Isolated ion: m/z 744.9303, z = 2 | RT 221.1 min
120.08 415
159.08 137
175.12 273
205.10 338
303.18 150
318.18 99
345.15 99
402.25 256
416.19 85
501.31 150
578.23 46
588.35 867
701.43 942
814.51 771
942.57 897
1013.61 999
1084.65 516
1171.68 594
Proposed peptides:
#1 FGLSAAQLLSVVQR	0.50
#2 FGLSAAQLISVVQR	0.50
Mass alone cannot separate the I and L versions.
Precursor neutral mass: 1487.846 Da
Ion assignments, taking the likeliest candidate:
120.08 415 F immonium
159.08 137 int. SA
175.12 273 y1
205.10 338 b2
303.18 150 y2
318.18 99 b3
345.15 99 n/a
402.25 256 y3
416.19 85 n/a
501.31 150 y4
578.23 46 n/a
588.35 867 y5
701.43 942 y6
814.51 771 y7
942.57 897 y8
1013.61 999 y9
1084.65 516 y10
1171.68 594 y11

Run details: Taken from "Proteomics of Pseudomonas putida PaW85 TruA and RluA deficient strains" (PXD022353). Derived from Pseudomonas putida KT2440. Sample details: strain: PaW85 (KT2440 isogenic); material: whole cells; genotype: rluA deletion; medium: M9 glucose + casamino acids; time: mid-log phase. The sample was digested using trypsin. Acquisition instrument: LTQ Orbitrap XL.